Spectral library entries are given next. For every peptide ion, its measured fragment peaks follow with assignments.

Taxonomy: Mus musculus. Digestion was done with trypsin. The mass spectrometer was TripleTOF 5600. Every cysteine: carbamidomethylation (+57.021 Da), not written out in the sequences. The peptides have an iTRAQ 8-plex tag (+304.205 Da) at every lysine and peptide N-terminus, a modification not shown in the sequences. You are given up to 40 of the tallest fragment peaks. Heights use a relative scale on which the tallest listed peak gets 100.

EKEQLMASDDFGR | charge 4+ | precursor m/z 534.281
110.072 17
141.092 19
141.103 19
143.100 29
145.106 43
147.109 25
153.110 34
158.095 18 y1-NH3
159.107 20
160.088 100
162.095 36
163.112 17
170.117 22
172.123 33
174.131 100
175.118 30 y1
201.183 63
203.183 27
205.191 19
219.195 46
221.195 18
305.214 26 cleaved tag
323.220 29
379.211 81 y3
433.781 38 b2++
434.255 39 b1
451.316 48
494.230 39 y4
520.304 22
609.267 23 y5
696.293 57 y6
767.331 89 y7
819.456 22
894.544 37
897.544 17
898.381 45 y8
995.588 29 b3
1095.670 21
1123.653 92 b4
1236.732 27 b5
Posterior probability: 99%

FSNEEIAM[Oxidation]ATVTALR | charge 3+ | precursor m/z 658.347
102.055 5 immonium E
138.055 10
141.094 5
147.110 5
155.082 8 internal AT-H2O
158.092 5 y1-NH3
173.092 5 internal AT
175.118 20 y1
201.183 9
219.081 8 internal AM[Oxidation]
219.195 7
254.150 6
271.177 9 y2-NH3
305.212 9 cleaved tag
359.242 7 y3
424.287 8 a1
443.260 6 y4-NH3
452.279 29 b1
460.291 21 y4
521.300 8 b2-H2O
539.316 11 b2
559.336 5
559.354 19 y5
653.353 28 b3
660.406 32 y6
713.431 7 y7-H2O
731.447 44 y7
754.407 6 a4
782.398 43 b4
787.447 5
814.480 29 y8-CH4SO
878.489 8 y8
883.440 15 a5
885.517 42 y9-CH4SO
911.440 100 b5
949.519 12 y9
998.593 7 y10-CH4SO
1024.520 12 b6
1095.554 5 b7
1095.584 8
Posterior probability: 99%

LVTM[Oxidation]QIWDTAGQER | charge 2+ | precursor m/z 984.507
145.107 27
147.110 27
158.090 22 y1-NH3
175.123 25
201.185 27
203.186 25
219.195 22
305.209 22 cleaved tag
319.182 25
390.302 25 a1
404.278 21
418.281 37
418.295 100 b1
517.363 62 b2
546.364 20
564.403 20
598.337 20
618.414 27 b3
661.295 22
661.323 80 y6
734.409 20
776.349 23 y7
873.423 57
889.919 26
952.490 31
952.508 40 precursor-CH4SO++
952.528 55
953.015 79 precursor-CH4SO++ iso1
963.395 21
975.502 27 precursor-H2O++
1006.568 21
1075.517 22 y9
1112.595 22
1203.577 22 y10
1387.658 59 y12-CH4SO
1410.788 25
1486.722 57 y13-CH4SO
1582.786 30
1967.109 80
1967.807 50
Posterior probability: 99%

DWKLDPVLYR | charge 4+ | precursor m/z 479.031
110.071 8
130.065 26
132.082 11
136.076 15 immonium Y
141.094 14
143.100 9
145.111 9
147.110 13
159.092 29 immonium W
159.106 7
160.090 17
163.113 8
169.135 21 internal PV-CO
171.059 8
175.120 19 y1
197.128 16 internal PV
201.184 24
203.185 15
205.190 7
219.192 15
249.160 9
305.208 17
305.211 19 cleaved tag
310.213 8 internal PVL
321.156 13 y2-NH3
338.187 7 y2
420.240 66 b1
451.264 27 y3
451.314 8
455.284 9
461.297 6
505.811 6
550.337 18 y4
578.310 6
606.312 9 b2
623.341 20
647.388 100 y5
648.406 10
762.415 11 y6
1038.614 28 b3
Posterior probability: 99%

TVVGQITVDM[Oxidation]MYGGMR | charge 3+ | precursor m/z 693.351
126.038 16
136.078 19 immonium Y
141.094 16
147.109 15
158.092 16 y1-NH3
160.091 23
166.966 16
171.059 97
175.119 59 y1
201.186 24
219.194 19
305.215 17 cleaved tag
388.246 33
406.259 61 b1
420.204 27 y4
476.227 20
487.311 30 b2-H2O
505.326 97 b2
520.283 100
577.273 40
577.305 20
583.266 32 y5
603.321 39
604.395 54 b3
621.332 56
661.414 26 b4
678.447 17
714.305 34 y6
789.471 66 b5
792.344 28
797.336 38 y7-CH4SO
797.357 26
912.353 24
912.375 44
936.390 25
937.410 17
976.368 24 y8
1011.439 29 y9-CH4SO
1112.498 50
1122.476 32
Posterior probability: 95%
Other possibilities: TVVGQITVDMM[Oxidation]YGGMR (confidence 5%)